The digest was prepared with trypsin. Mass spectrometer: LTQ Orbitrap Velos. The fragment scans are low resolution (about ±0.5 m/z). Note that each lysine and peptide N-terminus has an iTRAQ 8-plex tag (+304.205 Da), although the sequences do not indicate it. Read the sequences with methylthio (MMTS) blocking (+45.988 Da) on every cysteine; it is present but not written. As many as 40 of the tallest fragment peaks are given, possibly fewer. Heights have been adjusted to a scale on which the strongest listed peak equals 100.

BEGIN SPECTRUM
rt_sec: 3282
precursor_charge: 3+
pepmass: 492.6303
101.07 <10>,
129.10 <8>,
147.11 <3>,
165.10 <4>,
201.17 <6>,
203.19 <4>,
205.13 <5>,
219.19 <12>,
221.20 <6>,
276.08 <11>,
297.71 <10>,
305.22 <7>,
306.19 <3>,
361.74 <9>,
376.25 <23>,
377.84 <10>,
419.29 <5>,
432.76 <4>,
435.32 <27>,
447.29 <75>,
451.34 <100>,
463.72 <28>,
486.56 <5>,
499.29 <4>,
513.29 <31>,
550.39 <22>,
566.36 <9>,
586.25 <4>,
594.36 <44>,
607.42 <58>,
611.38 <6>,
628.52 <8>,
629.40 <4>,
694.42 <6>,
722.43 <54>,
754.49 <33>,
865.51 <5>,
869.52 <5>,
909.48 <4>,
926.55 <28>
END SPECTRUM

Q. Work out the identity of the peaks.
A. 451.34 is y_1 +K; 550.39 is y_2 +V; 276.08 is y_2^2; 607.42 is y_3 +G; 754.49 is y_4 +F; 377.84 is y_4^2; 376.25 is b_1 +A; 447.29 is b_2 +A; 594.36 is b_3 +F; 297.71 is b_3^2; 722.43 is b_4 +Q; 361.74 is b_4^2; 869.52 is b_5 +F; 435.32 is b_5^2; 926.55 is b_6 +G; 463.72 is b_6^2; 513.29 is b_7^2 +V; 865.51 is y_5-NH3; 909.48 is b_6-NH3; 419.29 is a_2; 566.36 is a_3

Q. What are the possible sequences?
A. {"AAFQFGVK": "firm"}

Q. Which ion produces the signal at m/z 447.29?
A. The ion b_2 gives the peak at m/z 447.29; it corresponds to the first 2 residues (AA), charge 1+.

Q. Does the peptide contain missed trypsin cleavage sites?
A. The peptide contains none.